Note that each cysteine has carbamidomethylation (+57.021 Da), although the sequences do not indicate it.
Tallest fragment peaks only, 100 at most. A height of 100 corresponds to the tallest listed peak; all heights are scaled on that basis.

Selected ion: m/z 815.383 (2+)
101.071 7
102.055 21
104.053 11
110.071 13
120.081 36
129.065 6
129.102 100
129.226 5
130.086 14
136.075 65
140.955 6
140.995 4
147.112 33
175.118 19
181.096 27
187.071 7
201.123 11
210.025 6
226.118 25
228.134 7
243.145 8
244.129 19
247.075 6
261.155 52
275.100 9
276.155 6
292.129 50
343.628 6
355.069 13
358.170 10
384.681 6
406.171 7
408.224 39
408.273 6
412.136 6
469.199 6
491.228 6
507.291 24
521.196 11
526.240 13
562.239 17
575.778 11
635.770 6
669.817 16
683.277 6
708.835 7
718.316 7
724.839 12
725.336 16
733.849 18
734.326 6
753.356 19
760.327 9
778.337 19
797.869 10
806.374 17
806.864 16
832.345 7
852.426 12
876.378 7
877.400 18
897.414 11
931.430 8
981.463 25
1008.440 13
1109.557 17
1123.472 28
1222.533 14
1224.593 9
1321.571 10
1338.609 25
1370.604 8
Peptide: YQNDKEVMDVFNK
Estimated confidence: 0.99
Modified residues: none; Molecular formula: C71H108N18O24S; Bond coverage: 12 of 12; Measured neutral mass: 1628.751 Da; Residues the ladder does not order: none
Fragment annotation: Imm-Q 101.07; Imm-E 102.06; Imm-M 104.05; Imm-F 120.08; y1-H2O 129.10; y1-NH3 130.09; Imm-Y 136.08; y1 147.11; y2-H2O 243.15; y2-NH3 244.13; internal MD 247.08; y2 261.16; b2-NH3 275.10; b2 292.13; internal NDK 358.17; b3 406.17; y3 408.22; y4 507.29; b4 521.20; b9++ 562.24; y11++ 669.82; y12-H2O++ 724.84; y12-NH3++ 725.34; y12++ 733.85; y6 753.36; b6-H2O 760.33; b6 778.34; precursor-H2O++ 806.37; precursor-NH3++ 806.86; y7 852.43; b7 877.40; y8 981.46; b8 1008.44; y9 1109.56; b9 1123.47; b10 1222.53; y10 1224.59

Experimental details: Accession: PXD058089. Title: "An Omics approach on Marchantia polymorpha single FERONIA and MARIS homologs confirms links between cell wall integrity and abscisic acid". The origin of the sample is Marchantia polymorpha. Conditions of this sample: run type: fraction series; material: thallus with rhizoids; pooled conditions: Tak-1, Tak-2, Mpfer-1, Mpmri-1; extract: strong cation exchange fractionation; fraction: SCX fraction 7. Digest: trypsin. Acquisition details: instrument Q Exactive Plus, fragmentation HCD.